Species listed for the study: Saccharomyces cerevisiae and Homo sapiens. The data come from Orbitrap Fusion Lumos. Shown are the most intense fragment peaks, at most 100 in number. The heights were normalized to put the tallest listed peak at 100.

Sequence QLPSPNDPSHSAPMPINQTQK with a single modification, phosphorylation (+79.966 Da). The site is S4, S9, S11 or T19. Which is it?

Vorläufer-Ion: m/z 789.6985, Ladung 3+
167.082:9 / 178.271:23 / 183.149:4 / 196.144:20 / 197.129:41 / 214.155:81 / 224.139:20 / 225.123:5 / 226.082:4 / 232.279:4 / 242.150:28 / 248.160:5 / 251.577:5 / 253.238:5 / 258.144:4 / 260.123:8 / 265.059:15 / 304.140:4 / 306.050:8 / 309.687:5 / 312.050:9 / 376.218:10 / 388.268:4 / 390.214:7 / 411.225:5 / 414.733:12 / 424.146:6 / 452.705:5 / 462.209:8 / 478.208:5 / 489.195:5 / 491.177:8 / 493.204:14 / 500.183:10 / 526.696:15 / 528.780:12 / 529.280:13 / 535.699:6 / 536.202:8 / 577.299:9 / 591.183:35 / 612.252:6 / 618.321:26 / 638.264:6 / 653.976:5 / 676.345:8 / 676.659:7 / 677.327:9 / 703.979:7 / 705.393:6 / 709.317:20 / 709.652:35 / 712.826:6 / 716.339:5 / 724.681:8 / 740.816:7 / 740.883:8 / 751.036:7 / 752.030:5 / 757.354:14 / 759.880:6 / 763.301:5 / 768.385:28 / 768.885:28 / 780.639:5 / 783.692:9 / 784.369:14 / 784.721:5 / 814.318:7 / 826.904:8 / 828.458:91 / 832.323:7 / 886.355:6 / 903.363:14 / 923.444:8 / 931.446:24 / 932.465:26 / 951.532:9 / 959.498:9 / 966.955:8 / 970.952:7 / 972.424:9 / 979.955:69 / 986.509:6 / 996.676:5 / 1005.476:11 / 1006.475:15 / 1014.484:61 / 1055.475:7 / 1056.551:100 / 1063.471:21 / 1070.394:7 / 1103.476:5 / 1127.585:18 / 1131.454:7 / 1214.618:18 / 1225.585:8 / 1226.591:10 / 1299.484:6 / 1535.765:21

The observation of y14++ at 768.385, y17++ at 931.446 and y14 at 1535.765 is consistent with S4 and inconsistent with S9. A fit to y14++ at 768.385, y17++ at 931.446 and y14 at 1535.765 is obtained with S4 and not with S11. Supporting ion data: y14++ at 768.385, y7 at 828.458 and y9 at 1056.551. Fit: S4, not T19. Site = S4; peptide = QLPS(+79.97)PNDPSHSAPMPINQTQK.

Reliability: confident
Peak annotations: a2 214.155; b2-H2O 224.139; b2-NH3 225.123; b2 242.150; y2-NH3 258.144; internal PS(+79.97) 265.059; y3 376.218; y7++ 414.733; y9++ 528.780; y9++ M+1 529.280; internal PS(+79.97)PND 591.183; y5 618.321; y12++ 676.345; y19+++ 709.317; y19+++ M+1 709.652; y14-NH3++ 759.880; y14++ 768.385; y14++ M+1 768.885; precursor-H2O+++ 783.692; b7-H2O 814.318; y7 828.458; b7 832.323; y17++ 931.446; y8 959.498; y19-H3PO4++ 1014.484; y9 1056.551; y19++ 1063.471; y10 1127.585; y11 1214.618; y14 1535.765